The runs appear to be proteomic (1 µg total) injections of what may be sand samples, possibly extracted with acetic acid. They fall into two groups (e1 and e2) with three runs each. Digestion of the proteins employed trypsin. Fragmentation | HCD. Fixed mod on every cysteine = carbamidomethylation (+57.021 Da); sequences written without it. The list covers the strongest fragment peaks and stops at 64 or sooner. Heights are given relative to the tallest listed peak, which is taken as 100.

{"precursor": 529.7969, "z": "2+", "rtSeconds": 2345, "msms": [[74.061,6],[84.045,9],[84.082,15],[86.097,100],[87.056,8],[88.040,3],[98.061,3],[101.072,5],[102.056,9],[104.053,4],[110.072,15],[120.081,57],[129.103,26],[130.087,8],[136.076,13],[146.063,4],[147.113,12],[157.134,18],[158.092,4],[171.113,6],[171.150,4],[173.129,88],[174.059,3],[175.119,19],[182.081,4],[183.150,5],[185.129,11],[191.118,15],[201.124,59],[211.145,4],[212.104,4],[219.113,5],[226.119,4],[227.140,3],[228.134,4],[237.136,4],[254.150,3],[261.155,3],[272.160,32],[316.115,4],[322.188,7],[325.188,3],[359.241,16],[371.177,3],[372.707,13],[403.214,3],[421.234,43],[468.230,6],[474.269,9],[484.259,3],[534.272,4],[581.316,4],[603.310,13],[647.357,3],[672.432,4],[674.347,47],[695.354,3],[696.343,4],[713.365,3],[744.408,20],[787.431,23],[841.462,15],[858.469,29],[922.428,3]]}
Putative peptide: SLAIAEDIAR
Probability: 0.99
Theoretical neutral mass: 1057.5768 Da
Intensity explained: 56%
Cleavages seen: 7 of 9
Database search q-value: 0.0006
Measured neutral mass: 1057.579 Da
Peak labels: Imm-E-H2O 84.05, Imm-L/I 86.10, Imm-D 88.04, Imm-E 102.06, internal LA-CO 157.13, y1-NH3 158.09, a2 173.13, y1 175.12, internal LA 185.13, b2 201.12, b3-H2O 254.15, b3 272.16, internal AED 316.12, y3 359.24, y4 474.27, y5 603.31, y6 674.35, y7 787.43, y8 858.47